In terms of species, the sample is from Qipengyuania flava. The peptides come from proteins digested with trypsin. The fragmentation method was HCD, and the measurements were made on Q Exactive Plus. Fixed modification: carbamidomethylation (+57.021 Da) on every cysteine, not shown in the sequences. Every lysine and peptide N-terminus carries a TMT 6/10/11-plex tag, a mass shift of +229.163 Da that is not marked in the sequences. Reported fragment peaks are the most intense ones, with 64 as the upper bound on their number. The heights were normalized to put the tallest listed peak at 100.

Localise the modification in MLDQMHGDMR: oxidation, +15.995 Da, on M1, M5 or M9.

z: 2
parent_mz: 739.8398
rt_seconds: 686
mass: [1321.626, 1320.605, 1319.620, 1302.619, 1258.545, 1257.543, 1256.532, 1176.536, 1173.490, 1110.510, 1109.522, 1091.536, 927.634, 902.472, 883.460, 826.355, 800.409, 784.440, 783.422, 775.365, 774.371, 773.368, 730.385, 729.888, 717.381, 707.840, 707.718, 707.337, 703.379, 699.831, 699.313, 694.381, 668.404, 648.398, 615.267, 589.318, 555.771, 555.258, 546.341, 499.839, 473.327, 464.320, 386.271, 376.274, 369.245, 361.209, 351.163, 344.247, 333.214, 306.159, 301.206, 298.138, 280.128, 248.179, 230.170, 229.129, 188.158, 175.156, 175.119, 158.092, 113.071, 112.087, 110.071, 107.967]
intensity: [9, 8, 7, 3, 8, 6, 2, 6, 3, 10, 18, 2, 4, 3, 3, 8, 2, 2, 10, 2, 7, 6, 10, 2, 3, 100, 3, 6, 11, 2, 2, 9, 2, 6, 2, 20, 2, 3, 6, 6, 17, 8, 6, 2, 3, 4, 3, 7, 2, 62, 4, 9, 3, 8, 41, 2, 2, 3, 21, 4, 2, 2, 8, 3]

Site: M5. Peptide: MLDQM(ox)HGDMR. On the basis of b1 at 361.209, b3 at 589.318 and b4 at 717.381, the site that fits is M5, not M1. Agreement with y2 at 306.159 and y5 at 615.267 is found for M5 but not for M9.

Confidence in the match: firm
Ion assignments: 175.12 [y1]; 306.16 [y2]; 615.27 [y5]; 361.21 [b1]; 589.32 [b3]; 717.38 [b4]; 158.09 [y1-NH3]; 826.36 [y7-CH4SO]; 1109.52 [b8-CH4SO]; 333.21 [a1]; 707.84 [p-CH4SO^2]; 110.07 [Imm-H]; 112.09 [Imm-R-NH3]; 230.17 [whole tag]